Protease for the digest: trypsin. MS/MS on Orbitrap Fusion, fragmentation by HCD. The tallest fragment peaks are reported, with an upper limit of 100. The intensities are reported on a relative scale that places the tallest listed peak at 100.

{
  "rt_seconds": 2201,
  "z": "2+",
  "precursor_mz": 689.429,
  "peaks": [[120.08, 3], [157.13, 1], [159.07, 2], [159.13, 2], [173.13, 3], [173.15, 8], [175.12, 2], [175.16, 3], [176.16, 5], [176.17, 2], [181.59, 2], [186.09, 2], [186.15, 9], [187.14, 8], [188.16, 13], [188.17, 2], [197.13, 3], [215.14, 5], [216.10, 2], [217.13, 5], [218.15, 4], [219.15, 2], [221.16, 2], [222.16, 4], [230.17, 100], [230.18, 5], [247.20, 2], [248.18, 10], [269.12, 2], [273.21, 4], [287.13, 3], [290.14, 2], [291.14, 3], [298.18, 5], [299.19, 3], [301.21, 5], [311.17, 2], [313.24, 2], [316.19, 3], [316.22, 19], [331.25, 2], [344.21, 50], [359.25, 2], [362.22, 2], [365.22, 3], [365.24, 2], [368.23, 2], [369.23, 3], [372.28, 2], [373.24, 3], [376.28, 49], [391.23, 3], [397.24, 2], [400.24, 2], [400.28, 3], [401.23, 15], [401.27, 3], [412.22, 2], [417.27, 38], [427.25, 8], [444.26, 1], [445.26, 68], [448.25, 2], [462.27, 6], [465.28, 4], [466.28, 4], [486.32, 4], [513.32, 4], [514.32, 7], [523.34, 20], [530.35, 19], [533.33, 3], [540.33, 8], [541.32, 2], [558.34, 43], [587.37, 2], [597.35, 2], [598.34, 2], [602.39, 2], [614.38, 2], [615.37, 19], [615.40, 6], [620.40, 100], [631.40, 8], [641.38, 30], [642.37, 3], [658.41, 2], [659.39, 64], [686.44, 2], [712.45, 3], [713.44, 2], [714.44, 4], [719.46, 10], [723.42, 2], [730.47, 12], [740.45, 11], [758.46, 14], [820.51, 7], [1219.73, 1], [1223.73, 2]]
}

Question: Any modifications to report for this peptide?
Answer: Yes. On the peptide: a TMT 6/10/11-plex tag on the N-terminus and a TMT 6/10/11-plex tag on K8.

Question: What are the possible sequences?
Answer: [TMT6plex]-NTITVPFK[TMT6plex] (firm, 99%)

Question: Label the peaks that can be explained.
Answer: 376.28 -> y1 | 523.34 -> y2 | 620.40 -> y3 | 719.46 -> y4 | 820.51 -> y5 | 344.21 -> b1 | 445.26 -> b2 | 558.34 -> b3 | 659.39 -> b4 | 758.46 -> b5 | 359.25 -> y1-NH3 | 602.39 -> y3-H2O | 427.25 -> b2-H2O | 540.33 -> b3-H2O | 541.32 -> b3-NH3 | 641.38 -> b4-H2O | 642.37 -> b4-NH3 | 740.45 -> b5-H2O | 316.22 -> a1 | 417.27 -> a2 | 530.35 -> a3 | 631.40 -> a4 | 730.47 -> a5 | 187.14 -> internal TI-CO | 197.13 -> internal VP | 215.14 -> internal TI | 298.18 -> internal TVP | 316.19 -> internal TIT | 120.08 -> imm(F) | 230.17 -> intact tag

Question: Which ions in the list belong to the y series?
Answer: y1, y2, y3, y4 and y5.

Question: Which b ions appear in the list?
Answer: b1, b2, b3, b4 and b5.

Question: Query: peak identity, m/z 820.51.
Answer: Ion: y5. m/z: 820.51. Corresponds to the last 5 residues (TVPFK), charge 1+.